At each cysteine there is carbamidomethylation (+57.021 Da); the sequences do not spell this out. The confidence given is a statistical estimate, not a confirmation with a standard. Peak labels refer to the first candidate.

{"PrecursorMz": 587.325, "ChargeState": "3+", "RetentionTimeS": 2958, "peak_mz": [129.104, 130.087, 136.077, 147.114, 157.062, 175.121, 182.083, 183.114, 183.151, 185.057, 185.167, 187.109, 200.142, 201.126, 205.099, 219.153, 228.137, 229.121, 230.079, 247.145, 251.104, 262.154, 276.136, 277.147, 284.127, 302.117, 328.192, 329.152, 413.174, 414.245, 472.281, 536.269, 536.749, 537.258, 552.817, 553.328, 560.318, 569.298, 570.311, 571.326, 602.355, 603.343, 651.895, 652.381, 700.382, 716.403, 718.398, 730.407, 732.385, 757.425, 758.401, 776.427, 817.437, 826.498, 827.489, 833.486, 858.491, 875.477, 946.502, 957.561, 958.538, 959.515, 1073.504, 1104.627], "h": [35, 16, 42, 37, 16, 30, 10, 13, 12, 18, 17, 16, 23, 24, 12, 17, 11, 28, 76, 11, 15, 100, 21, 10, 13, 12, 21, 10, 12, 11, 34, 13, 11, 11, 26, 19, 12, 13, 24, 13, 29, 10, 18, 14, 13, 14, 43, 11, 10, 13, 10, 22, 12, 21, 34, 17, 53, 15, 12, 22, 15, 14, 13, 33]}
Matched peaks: 147.114 is y1 +K | 957.561 is y8 | 1104.627 is y9 +F | 552.817 is y9(2+) | 602.355 is y10(2+) +V | 284.127 is b3 +PAD | 129.104 is y1-H2O | 130.087 is y1-NH3 | 730.407 is y13-NH3(2+)
Matches:
  PADMAAVFINLEDLIK, speculative, 30%
  something else, fair, 70%
Observed mass: 1758.953 Da

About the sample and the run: The material is from Homo sapiens. The sample: strain: HK-2; material: cells. Protease for the digest: trypsin. Mass spectrometer: Q Exactive. Fragmentation method: HCD.